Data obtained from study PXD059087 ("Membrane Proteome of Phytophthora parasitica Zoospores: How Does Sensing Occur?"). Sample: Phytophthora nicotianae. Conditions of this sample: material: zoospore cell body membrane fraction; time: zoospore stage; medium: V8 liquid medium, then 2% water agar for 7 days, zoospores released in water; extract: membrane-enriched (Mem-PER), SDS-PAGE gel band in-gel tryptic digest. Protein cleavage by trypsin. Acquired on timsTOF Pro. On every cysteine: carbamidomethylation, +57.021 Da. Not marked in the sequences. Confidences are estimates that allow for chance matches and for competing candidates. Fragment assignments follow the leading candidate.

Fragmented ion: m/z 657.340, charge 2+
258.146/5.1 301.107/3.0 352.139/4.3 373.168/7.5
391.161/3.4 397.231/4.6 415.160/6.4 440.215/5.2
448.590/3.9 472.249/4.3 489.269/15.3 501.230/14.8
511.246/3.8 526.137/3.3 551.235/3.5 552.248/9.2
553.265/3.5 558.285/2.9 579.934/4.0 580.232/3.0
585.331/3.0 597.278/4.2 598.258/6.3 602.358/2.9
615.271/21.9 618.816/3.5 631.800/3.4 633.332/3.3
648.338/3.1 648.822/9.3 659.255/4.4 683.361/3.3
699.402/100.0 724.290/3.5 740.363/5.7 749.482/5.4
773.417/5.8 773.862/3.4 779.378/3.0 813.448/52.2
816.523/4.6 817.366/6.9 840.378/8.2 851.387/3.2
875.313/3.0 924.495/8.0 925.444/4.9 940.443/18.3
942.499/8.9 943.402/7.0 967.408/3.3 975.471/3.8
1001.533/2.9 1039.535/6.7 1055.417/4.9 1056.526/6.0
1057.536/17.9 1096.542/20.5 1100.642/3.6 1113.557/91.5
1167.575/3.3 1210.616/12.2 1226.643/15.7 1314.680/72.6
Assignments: y4 489.27, y5 +L 602.36, y6 +P 699.40, y7 +N 813.45, y9 +DQ 1056.53, y10 +G 1113.56, y11 +L 1226.64, b3 +SLG 258.15, b4 +D 373.17, b5 +Q 501.23, b6 +N 615.27, b9 +PLD 940.44, b11 +VQ 1167.58, y4-NH3 472.25, y5-NH3 585.33, y8-NH3 924.50, y10-NH3 1096.54, b6-NH3 598.26, p-H2O(2+) 648.34, p-NH3(2+) 648.82, internal GDQN 415.16, internal NPLD 440.22
Match: SLGDQNPLDVQK
Confidence: 99%
Lower-ranked matches: none found
Molecular formula: C55H92N16O21
Matched intensity: 60%
Bond coverage: 10 of 11
Observed mass: 1312.665 Da
Order not shown by the fragments: V10-Q11